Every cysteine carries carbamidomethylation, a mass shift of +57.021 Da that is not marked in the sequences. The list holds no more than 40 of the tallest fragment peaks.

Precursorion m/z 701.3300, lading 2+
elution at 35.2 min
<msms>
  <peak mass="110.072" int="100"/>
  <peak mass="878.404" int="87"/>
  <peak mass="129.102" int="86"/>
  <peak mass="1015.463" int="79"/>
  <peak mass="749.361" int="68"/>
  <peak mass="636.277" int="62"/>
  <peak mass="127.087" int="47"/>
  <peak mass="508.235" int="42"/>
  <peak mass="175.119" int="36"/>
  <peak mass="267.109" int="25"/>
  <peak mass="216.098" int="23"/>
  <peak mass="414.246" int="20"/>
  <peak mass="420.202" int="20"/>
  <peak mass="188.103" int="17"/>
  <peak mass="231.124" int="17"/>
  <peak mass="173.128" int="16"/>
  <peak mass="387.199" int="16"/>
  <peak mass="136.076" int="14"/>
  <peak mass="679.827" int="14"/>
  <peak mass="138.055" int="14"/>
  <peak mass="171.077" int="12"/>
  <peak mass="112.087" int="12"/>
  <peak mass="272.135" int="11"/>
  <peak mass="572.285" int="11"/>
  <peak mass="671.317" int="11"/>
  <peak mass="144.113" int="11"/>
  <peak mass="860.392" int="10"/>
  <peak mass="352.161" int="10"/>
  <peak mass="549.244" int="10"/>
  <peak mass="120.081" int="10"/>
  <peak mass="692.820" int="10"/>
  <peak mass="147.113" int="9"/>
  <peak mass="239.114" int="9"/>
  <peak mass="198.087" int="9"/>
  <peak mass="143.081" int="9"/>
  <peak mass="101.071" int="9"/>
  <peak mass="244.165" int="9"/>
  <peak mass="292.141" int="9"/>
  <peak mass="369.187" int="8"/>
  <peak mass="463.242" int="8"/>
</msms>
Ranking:
- [+43.0058]-NTKHEISEMNR | 98%
PTMs: carbamylation on the N-terminus | Chemical formula: C55H92N20O21S | Calculated mass: 1400.6467 Da | Precursor error: -0.9 ppm | Share of listed intensity explained: 62% | Protein: Keratin, type II cytoskeletal 5 (KRT5, P13647) | Protein's organism: Homo sapiens | Observed mass: 1400.645 Da | Stretches of unproven order: N1-T2, M9-N10
Fragment assignments: 175.119: y(1) +R | 420.202: y(3) +MN | 549.244: y(4) +E | 636.277: y(5) +S | 749.361: y(6) +I | 878.404: y(7) +E | 1015.463: y(8) +H | 508.235: y(8) 2+ | 572.285: y(9) 2+ +K | 387.199: b(3) +[+43.0058]-NTK | 272.135: y(2)-NH3 | 860.392: y(7)-H2O | 369.187: b(3)-H2O | 692.820: p-NH3 2+ | 239.114: int(HE-CO) | 267.109: int(HE) | 110.072: imm H | 112.087: imm R-NH3

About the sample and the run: Material from Homo sapiens was analysed. Peptides were produced with trypsin as the protease. Ions fragmented via HCD.